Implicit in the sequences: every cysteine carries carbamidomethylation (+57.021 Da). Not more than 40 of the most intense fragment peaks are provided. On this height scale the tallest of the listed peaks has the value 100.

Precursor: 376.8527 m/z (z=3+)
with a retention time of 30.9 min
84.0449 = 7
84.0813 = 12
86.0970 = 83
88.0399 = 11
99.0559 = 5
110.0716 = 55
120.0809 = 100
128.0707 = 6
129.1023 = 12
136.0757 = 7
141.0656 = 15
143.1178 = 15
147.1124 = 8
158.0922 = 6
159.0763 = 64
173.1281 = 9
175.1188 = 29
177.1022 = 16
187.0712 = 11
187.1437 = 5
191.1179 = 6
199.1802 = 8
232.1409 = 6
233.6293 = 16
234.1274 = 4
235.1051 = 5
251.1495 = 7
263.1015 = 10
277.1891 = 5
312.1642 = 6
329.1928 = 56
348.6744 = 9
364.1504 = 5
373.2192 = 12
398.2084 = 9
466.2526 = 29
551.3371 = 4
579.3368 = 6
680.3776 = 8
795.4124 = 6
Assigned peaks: y1 +R at 175.1188 | y2 +G at 232.1409 | y3 +P at 329.1928 | y4 +H at 466.2526 | y4 2+ at 233.6293 | y5 +L at 579.3368 | y6 +T at 680.3776 | y7 +D at 795.4124 | y7 2+ at 398.2084 | b2 +DA at 187.0712 | y1-NH3 at 158.0922 | y3-NH3 at 312.1642 | a1 at 88.0399 | a2 at 159.0763 | int(LH) at 251.1495 | int(FD) at 263.1015 | int(FDT) at 364.1504 | Imm-L/I at 86.0970 | Imm-H at 110.0716 | Imm-F at 120.0809
Hits: {"DAFDTLHPGR": "near certain"}
Mods: none; Calculated mass: 1127.5360 Da; Precursor error: +0.3 ppm; Intensity explained: 76%; Protein match: Diacylglycerol glucosyltransferase N-terminal domain-containing protein (PTTT1_LOCUS41419, A0A8J9X5K8); Species: Phaeodactylum tricornutum; Neutral mass: 1127.536 Da

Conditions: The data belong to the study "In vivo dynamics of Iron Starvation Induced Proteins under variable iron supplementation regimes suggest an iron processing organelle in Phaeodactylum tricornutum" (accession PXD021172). This one is from Phaeodactylum tricornutum. Conditions of this sample: material: cells. The protease here was trypsin. The instrument was Q Exactive Plus.